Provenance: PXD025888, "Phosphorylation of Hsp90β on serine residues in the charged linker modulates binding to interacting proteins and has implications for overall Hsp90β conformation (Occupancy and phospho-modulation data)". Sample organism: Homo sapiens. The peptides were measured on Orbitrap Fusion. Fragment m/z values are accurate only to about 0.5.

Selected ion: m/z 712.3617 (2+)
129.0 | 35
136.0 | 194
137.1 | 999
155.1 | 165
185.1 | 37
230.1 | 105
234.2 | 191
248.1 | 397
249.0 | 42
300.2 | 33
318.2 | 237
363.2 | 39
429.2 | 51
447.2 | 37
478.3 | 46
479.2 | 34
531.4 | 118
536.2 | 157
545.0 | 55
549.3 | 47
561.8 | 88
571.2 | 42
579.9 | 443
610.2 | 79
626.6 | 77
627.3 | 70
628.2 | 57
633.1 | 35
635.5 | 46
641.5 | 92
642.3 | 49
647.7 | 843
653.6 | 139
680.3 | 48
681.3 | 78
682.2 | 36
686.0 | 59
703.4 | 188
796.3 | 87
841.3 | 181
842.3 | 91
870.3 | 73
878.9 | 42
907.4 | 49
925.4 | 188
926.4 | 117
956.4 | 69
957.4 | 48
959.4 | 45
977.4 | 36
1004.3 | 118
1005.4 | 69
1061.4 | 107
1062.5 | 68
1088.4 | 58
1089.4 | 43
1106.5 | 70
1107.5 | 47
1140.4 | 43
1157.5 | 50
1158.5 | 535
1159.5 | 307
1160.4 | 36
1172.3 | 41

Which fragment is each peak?
136.0 = imm(Y), 137.1 = y1-H2O+, 155.1 = y1+, 248.1 = b2-H2O+, 300.2 = y2-H2O+, 318.2 = y2+, 363.2 = b3+, 429.2 = y3-H2O+, 447.2 = y3+, 531.4 = y8++, 579.9 = y9++, 610.2 = y4+, 647.7 = y10++, 681.3 = y5+, 682.2 = y5+ M+1, 703.4 = p-H2O++, 796.3 = y6+, 907.4 = y7-H2O+, 925.4 = y7+, 926.4 = y7+ M+1, 959.4 = b8-H2O+, 977.4 = b8+, 1061.4 = y8+, 1062.5 = y8+ M+1, 1088.4 = b9-H2O+, 1106.5 = b9+, 1107.5 = b9+ M+1, 1140.4 = y9-H2O+, 1158.5 = y9+, 1159.5 = y9+ M+1

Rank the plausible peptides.
EK[Label:13C(6)15N(2)]PK[Label:13C(6)15N(2)]EDAYEYK[Label:13C(6)15N(2)]
Confidence: secure, 99%
Next best: none in contention

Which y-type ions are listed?
y1, y2, y3, y4, y5, y6, y7, y8, y9 and y10.

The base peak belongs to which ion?
m/z 137.1 corresponds to y1-H2O+, i.e. the last residue (K), charge 1+ after loss of water.

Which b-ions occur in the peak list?
b3, b8 and b9.

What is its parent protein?
U3 small nucleolar ribonucleoprotein protein MPP10 (MPHOSPH10, O00566), residues 445 to 455.